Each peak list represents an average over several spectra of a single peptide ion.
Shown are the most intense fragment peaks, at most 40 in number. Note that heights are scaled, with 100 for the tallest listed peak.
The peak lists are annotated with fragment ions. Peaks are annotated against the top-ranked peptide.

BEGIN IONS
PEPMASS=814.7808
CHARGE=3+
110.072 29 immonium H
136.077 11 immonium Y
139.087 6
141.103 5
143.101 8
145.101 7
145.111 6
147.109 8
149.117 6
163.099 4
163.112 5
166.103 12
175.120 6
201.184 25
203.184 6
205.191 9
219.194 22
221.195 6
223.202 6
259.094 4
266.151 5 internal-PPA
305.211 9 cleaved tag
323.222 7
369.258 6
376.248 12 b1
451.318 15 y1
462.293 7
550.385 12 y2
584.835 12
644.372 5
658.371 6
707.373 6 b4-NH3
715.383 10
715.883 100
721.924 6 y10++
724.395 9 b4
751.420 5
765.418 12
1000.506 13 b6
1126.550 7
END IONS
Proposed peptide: [iTRAQ8plex]-AYGQFEPPALYDHVVK[iTRAQ8plex]
Certainty: strong, 90%
Mods: an iTRAQ 8-plex tag on the N-terminus and an iTRAQ 8-plex tag on K16
Elemental formula: C101[13C]14H172N26[15N]2O30
Explained intensity: 28%
Backbone bonds with an ion: 5 of 15
Taxon: Escherichia coli

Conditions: Species sampled: Escherichia coli. Ion dissociation was performed by HCD.